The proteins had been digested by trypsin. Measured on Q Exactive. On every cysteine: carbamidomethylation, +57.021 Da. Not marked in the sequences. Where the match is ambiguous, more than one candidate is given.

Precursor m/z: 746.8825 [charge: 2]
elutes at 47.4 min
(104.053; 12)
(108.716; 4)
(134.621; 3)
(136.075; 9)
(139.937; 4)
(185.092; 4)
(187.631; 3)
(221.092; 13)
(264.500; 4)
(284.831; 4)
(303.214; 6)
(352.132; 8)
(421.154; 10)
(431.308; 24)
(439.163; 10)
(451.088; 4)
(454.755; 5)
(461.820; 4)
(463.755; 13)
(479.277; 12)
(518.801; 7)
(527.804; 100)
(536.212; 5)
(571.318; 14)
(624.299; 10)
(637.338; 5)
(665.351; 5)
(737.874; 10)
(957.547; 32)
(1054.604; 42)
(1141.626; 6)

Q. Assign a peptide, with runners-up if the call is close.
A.
1. YGMSPPGSVADKRK: 99%

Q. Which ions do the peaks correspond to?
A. y10++ 527.804, y10 1054.604, y9 957.547, y3 431.308, y11++ 571.318, b2 221.092, immonium M 104.053, y9++ 479.277, b4-H2O 421.154, precursor-H2O++ 737.874, b4 439.163, immonium Y 136.075, b3 352.132, y10-H2O++ 518.801, y2 303.214, y11 1141.626, y13++ 665.351, b5 536.212, int SP 185.092

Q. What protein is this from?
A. Large ribosomal subunit protein uL24m (MRPL24, Q96A35, Homo sapiens), residues 21 to 34.

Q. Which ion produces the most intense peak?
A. At m/z 527.804 the ion is y10++, which denotes the last 10 residues (PPGSVADKRK), charge 2+.

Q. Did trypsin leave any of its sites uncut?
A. Count: 2. Location: after K12 and R13.